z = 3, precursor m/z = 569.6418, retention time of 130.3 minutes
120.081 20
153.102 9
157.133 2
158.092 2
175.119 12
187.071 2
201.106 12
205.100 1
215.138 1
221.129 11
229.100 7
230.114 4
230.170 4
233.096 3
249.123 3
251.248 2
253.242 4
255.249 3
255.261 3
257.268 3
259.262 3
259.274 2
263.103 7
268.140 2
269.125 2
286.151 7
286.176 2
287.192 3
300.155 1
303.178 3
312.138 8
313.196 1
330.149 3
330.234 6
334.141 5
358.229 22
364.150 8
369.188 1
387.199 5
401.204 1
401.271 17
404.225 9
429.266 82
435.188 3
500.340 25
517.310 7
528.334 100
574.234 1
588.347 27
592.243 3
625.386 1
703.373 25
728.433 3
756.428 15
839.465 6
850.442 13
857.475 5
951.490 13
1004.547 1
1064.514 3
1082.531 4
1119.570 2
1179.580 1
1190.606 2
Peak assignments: 175.119 [y1 +R], 303.178 [y2 +Q], 404.225 [y3 +T], 517.310 [y4 +I], 588.347 [y5 +A], 703.373 [y6 +D], 850.442 [y7 +F], 951.490 [y8 +T], 1082.531 [y9 +M], 1179.580 [y10 +P], 287.192 [b1 +[+229.1629]-G], 358.229 [b2 +A], 429.266 [b3 +A], 528.334 [b4 +V], 625.386 [b5 +P], 756.428 [b6 +M], 857.475 [b7 +T], 1004.547 [b8 +F], 1119.570 [b9 +D], 1190.606 [b10 +A], 158.092 [y1-NH3], 286.151 [y2-NH3], 387.199 [y3-NH3], 1064.514 [y9-H2O], 839.465 [b7-H2O], 330.234 [a2], 401.271 [a3], 500.340 [a4], 728.433 [a6], 187.071 [DA internal], 201.106 [PM-CO internal], 205.100 [MT-CO internal], 215.138 [IT internal], 221.129 [TF-CO internal], 229.100 [PM internal], 230.114 [TQ internal], 233.096 [MT internal], 249.123 [TF internal], 263.103 [FD internal], 286.176 [AIT internal], 300.155 [DAI internal], 312.138 [PMT-H2O internal], 330.149 [PMT internal], 334.141 [FDA internal], 364.150 [TFD internal], 401.204 [DAIT internal], 435.188 [TFDA internal], 592.243 [PMTFD internal], 120.081 [immonium F], 230.170 [tag ion]
Rank 1: [+229.1629]-GAAVPMTFDAITQR
Assignment confidence: 99%
PTMs: a TMT 6/10/11-plex tag on the N-terminus
Monoisotopic mass: 1705.9024 Da
Precursor error: +0.7 ppm
Explained intensity: 93%
Bonds covered: 13 of 13
Organism: Mytilus galloprovincialis
Peptide ends: one end was not made by the enzyme

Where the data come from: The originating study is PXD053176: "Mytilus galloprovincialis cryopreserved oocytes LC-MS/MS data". The analysed material came from Mytilus galloprovincialis. Sample details: material: oocytes; multiplexed conditions: seawater control, DMSO 1.5 M, ethylene glycol 1.5 M, each cryoprotectant with flash freezing or monitored slow freezing; fraction: 6. The protease here was trypsin. Note that the instrument was LTQ Orbitrap Elite.